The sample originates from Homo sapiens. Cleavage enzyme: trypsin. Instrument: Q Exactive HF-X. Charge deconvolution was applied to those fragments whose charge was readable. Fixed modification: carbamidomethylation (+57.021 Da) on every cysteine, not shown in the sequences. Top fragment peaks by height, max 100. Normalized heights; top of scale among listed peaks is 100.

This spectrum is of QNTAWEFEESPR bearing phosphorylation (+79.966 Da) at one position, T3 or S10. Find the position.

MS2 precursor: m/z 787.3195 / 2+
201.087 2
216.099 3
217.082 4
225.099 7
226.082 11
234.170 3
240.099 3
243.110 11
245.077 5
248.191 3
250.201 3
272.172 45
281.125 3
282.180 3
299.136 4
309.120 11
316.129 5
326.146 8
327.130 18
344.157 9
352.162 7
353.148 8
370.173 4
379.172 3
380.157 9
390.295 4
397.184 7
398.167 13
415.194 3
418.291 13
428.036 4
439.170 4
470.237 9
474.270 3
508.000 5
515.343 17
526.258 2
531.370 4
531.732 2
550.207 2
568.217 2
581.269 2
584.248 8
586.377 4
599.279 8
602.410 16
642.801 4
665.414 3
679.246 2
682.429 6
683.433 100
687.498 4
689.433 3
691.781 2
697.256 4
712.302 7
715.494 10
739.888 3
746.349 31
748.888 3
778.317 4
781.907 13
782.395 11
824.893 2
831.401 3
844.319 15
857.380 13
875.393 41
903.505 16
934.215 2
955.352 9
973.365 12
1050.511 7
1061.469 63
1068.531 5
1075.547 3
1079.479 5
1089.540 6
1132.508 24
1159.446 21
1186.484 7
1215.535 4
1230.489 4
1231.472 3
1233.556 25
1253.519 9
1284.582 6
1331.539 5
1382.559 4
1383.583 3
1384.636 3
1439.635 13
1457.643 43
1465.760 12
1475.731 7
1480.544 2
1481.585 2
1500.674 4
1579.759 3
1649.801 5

The peptide is QNTAWEFEES[+79.9663]PR; the site is S10. Putting the modification on S10 matches y6 at 844.319, y7 at 973.365 and y8 at 1159.446; putting it on T3 does not.

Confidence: 0.99
Labelled peaks:
- 216.099: internal NT
- 225.099: b2-H2O
- 226.082: b2-NH3
- 243.110: b2
- 272.172: y2
- 316.129: internal WE
- 326.146: b3-H2O
- 327.130: b3-NH3
- 344.157: b3
- 397.184: b4-H2O
- 398.167: b4-NH3
- 415.194: b4
- 439.170: y3
- 470.237: y4-H3PO4
- 550.207: y4-H2O
- 568.217: y4
- 584.248: b5-NH3
- 599.279: y5-H3PO4
- 679.246: y5-H2O
- 697.256: y5
- 712.302: b6-H2O
- 746.349: y6-H3PO4
- 778.317: p-H2O^2+
- 844.319: y6
- 875.393: y7-H3PO4
- 955.352: y7-H2O
- 973.365: y7
- 1061.469: y8-H3PO4
- 1132.508: y9-H3PO4
- 1159.446: y8
- 1230.489: y9
- 1233.556: y10-H3PO4
- 1331.539: y10